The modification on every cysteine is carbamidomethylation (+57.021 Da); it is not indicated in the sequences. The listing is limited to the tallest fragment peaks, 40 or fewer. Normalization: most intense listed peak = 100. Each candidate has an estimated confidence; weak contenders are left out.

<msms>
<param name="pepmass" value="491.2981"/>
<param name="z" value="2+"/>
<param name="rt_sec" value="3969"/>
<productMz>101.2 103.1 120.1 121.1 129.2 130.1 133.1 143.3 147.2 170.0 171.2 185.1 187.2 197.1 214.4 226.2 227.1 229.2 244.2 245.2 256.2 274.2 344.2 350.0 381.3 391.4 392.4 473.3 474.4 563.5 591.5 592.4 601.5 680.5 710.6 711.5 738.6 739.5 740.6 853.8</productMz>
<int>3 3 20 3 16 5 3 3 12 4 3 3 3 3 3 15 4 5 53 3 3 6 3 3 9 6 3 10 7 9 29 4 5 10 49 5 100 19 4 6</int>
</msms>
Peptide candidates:
  [-17.0265]-QIRPLFPK (prob. 98%)
Modified residues: cyclisation to pyroglutamate on the N-terminus
Calculated mass: 980.5807 Da
Precursor mass error: +0.9 ppm
Share of listed intensity explained: 65%
Backbone bonds with an ion: 4 of 7
Source protein: Polyribonucleotide nucleotidyltransferase (pnp, Q9RSR1)
Position in protein: 96-103
Marked peaks:
mz,ion
120.1,imm F
129.2,y1-H2O
147.2,y1
226.2,y2-H2O
244.2,y2
381.3,b3
391.4,y3
563.5,a5
591.5,b5
592.4,b5 isotope
601.5,y5
738.6,b6
739.5,b6 isotope

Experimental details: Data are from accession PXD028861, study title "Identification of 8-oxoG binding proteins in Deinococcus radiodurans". This one is from Deinococcus radiodurans R1 = ATCC 13939 = DSM 20539. Sample details: strain: R1 (ATCC 13939); material: whole-cell lysate; genotype: wild type; treatment: 8-oxoG-modified RNA bait; medium: TGY; time: harvested at OD600 0.8; extract: RNA affinity pull-down eluate. Enzymatic digestion was performed using trypsin. How were the ions fragmented? By HCD. Fragment tolerance: 0.5 m/z.